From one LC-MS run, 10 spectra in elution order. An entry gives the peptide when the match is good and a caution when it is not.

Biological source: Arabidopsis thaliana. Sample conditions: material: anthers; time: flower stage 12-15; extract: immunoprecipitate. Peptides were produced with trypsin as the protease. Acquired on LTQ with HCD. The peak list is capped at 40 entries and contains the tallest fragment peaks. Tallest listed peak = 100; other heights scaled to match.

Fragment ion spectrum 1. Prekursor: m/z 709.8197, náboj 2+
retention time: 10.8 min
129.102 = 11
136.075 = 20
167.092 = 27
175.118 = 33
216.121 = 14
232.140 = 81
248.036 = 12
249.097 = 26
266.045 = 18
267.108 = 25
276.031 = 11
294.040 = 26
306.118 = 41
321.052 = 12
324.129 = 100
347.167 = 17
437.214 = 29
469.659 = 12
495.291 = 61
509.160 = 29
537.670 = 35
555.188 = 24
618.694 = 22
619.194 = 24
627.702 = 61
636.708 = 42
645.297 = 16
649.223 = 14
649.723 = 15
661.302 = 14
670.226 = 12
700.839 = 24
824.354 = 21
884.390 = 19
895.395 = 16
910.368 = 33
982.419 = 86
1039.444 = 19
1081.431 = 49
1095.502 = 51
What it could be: {"EH(+57.02)ISAYGEGNER": "70%"}
Assignments: 136.075: Imm-Y; 175.118: y1; 306.118: b2-18; 324.129: b2; 437.214: b3; 645.297: y11^2+; 661.302: y6; 824.354: y7; 895.395: y8; 982.419: y9; 1095.502: y10

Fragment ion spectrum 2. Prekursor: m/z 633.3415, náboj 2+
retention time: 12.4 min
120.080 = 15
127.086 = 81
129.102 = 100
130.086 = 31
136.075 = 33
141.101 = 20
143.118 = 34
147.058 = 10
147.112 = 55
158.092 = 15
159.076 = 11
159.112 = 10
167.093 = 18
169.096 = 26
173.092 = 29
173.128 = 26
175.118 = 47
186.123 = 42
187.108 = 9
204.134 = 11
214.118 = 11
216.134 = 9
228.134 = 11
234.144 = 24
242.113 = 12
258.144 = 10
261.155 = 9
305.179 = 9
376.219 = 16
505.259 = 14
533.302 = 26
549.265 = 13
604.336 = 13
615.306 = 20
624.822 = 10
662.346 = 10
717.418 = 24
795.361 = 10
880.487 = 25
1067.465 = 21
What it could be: {"(+57.02)-AEKYIVEAASK": "65%"}
Assignments: 129.102: y1-18; 130.086: y1-17; 136.075: Imm-Y; 147.112: y1; 216.134: y2-18; 234.144: y2; 305.179: y3; 376.219: y4; 505.259: y5; 549.265: b4; 604.336: y6; 624.822: precursor-17^2+; 662.346: b5; 717.418: y7; 880.487: y8

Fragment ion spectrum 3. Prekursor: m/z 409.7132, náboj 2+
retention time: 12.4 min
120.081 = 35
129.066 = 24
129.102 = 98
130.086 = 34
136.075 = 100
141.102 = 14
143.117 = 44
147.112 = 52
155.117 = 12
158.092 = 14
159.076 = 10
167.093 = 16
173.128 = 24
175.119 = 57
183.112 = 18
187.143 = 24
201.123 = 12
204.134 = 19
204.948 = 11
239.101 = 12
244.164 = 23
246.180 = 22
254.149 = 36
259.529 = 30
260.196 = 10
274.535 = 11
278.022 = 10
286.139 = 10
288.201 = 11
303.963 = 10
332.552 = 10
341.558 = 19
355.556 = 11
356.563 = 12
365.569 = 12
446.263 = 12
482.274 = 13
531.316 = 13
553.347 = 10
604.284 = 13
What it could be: {"(+57.02)-TVELDGK": "15%", "TVE(+57.02)LDGK": "10%", "TVELD(+57.02)GK": "10%"}
Assignments for the leading candidate: 129.102: y1-18; 130.086: y1-17; 147.112: y1; 159.076: b1; 204.134: y2

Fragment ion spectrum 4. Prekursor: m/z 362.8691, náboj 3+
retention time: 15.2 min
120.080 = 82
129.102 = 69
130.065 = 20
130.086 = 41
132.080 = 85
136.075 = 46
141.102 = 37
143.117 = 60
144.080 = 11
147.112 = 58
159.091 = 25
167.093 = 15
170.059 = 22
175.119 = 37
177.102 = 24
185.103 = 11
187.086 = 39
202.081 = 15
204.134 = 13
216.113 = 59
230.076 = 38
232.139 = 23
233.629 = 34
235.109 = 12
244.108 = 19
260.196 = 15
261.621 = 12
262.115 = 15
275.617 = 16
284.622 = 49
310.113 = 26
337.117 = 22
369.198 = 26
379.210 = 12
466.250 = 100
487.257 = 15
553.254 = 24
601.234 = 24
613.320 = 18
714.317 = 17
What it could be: {"LDH(+57.02)YQILK": "45%", "LD(+57.02)HYQILK": "25%"}
Assignments for the leading candidate: 129.102: y1-18; 130.086: y1-17; 136.075: Imm-Y; 147.112: y1; 260.196: y2; 487.257: y7^2+; 714.317: b5

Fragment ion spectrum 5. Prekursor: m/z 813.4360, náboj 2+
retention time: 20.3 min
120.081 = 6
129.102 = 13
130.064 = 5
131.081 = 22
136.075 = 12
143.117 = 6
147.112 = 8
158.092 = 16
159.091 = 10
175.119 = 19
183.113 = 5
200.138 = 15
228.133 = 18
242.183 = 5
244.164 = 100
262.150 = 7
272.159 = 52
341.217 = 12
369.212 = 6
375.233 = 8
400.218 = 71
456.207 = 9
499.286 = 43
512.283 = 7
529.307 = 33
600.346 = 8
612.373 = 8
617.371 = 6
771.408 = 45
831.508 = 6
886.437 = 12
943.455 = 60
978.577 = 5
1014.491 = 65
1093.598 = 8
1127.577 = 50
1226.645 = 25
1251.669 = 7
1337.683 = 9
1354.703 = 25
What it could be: {"(+57.02)-TIQVLAGDGNAPGSIR": "65%"}
Assignments: 131.081: a1; 158.092: y1-17; 175.119: y1; 200.138: internal QV-28; 228.133: internal QV; 244.164: a2; 272.159: b2; 341.217: internal IQV; 375.233: y3; 400.218: b3; 499.286: b4; 512.283: y5-17; 529.307: y5; 600.346: y6; 612.373: b5; 771.408: y8; 886.437: y9; 943.455: y10; 1014.491: y11; 1127.577: y12; 1226.645: y13; 1337.683: y14-17; 1354.703: y14

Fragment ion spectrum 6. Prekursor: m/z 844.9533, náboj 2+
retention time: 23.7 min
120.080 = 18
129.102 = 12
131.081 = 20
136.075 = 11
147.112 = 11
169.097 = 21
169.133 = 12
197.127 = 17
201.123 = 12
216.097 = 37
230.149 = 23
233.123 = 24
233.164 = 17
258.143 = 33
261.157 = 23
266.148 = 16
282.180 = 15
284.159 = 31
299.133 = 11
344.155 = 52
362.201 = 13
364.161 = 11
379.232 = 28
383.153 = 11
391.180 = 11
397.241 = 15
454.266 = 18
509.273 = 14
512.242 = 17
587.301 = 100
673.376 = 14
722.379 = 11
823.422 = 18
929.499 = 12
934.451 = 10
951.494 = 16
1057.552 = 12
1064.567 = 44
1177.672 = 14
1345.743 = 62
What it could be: {"(+57.02)-TGQPAILQTNVFTGGK": "70%"}
Assignments: 120.080: Imm-F; 129.102: y1-18; 131.081: a1; 147.112: y1; 169.097: internal PA; 216.097: b2; 261.157: y3; 282.180: internal PAI; 344.155: b3; 362.201: y4; 509.273: y5; 512.242: b5; 673.376: y13^2+; 722.379: y7; 823.422: y8; 934.451: y9-17; 951.494: y9; 1064.567: y10; 1177.672: y11; 1345.743: y13

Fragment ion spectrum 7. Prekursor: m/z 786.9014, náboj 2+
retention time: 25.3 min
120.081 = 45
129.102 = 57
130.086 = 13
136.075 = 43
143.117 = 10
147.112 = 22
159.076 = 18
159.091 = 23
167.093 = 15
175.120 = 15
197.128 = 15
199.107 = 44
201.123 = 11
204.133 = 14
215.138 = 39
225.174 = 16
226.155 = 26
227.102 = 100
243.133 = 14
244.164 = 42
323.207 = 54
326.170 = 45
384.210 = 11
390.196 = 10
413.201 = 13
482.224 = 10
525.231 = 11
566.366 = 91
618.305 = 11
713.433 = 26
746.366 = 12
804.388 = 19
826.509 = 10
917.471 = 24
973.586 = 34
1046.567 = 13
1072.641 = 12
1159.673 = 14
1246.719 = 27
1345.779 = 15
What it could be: {"EIENGILWEVE(+57.02)GK": "70%"}
Assignments: 129.102: y1-18; 130.086: y1-17; 147.112: y1; 159.091: Imm-W; 204.133: y2; 215.138: a2; 243.133: b2; 390.196: y3; 525.231: b5-18; 618.305: y5; 804.388: y6; 917.471: y7

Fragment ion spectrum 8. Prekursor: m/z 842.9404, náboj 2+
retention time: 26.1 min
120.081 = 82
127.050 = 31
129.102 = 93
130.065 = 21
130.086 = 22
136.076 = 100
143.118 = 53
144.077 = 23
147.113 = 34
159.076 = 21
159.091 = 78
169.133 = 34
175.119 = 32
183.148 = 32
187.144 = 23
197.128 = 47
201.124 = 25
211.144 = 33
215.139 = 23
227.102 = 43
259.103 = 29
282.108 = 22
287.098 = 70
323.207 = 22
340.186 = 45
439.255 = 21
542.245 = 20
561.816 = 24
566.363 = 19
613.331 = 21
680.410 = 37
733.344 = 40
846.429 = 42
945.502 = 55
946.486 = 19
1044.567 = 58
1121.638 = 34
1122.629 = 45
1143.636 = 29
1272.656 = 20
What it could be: {"DSPLEVVVLND(+57.02)SGGVK": "35%"}
Assignments: 129.102: y1-18; 130.086: y1-17; 147.113: y1; 282.108: b3-18; 340.186: internal PLE; 439.255: internal PLEV; 542.245: b5; 733.344: y7; 846.429: y8; 945.502: y9; 1044.567: y10; 1143.636: y11

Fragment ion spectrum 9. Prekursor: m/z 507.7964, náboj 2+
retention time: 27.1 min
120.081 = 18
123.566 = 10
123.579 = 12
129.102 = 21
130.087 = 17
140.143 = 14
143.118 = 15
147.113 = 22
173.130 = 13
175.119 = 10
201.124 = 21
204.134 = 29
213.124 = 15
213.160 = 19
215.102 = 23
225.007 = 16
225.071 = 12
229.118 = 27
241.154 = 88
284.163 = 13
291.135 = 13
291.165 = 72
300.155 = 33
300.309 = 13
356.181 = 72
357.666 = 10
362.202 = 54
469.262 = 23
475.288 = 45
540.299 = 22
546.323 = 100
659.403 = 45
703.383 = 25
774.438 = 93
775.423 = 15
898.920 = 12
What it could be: {"(+27.99)-LVDLALASGK": "90%"}
Assignments: 129.102: y1-18; 130.087: y1-17; 147.113: y1; 201.124: internal DL-28; 204.134: y2; 213.160: a2; 215.102: internal VD; 229.118: internal DL; 241.154: b2; 291.165: y3; 300.155: internal DLA; 356.181: b3; 362.202: y4; 469.262: b4; 475.288: y5; 540.299: b5; 546.323: y6; 659.403: y7; 774.438: y8

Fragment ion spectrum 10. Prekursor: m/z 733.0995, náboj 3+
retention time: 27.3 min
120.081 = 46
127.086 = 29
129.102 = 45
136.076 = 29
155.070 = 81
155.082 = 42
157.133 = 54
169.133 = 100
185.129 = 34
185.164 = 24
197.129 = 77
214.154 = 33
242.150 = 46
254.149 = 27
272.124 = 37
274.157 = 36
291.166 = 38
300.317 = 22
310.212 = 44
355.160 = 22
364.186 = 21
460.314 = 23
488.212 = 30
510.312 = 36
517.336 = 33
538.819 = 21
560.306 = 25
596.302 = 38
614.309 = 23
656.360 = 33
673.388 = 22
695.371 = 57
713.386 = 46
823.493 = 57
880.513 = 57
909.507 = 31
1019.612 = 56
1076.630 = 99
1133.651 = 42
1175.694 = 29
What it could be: {"ALGVD(+57.02)TVPVLVGPVSYLLLSK": "35%"}
Assignments: 127.086: internal GP-28; 129.102: y1-18; 136.076: Imm-Y; 155.082: internal GP; 157.133: a2; 169.133: internal VP-28; 185.129: b2; 197.129: internal VP; 214.154: a3; 242.150: b3; 254.149: internal VGP; 272.124: internal VD(+57.02); 310.212: internal PVL; 364.186: internal SYL; 460.314: y4; 510.312: y9^2+; 538.819: y10^2+; 560.306: internal PVSYL; 596.302: b6-18; 614.309: b6; 673.388: internal PVSYLL; 695.371: b7-18; 713.386: b7; 823.493: y7; 909.507: b9; 1019.612: y9; 1076.630: y10; 1175.694: y11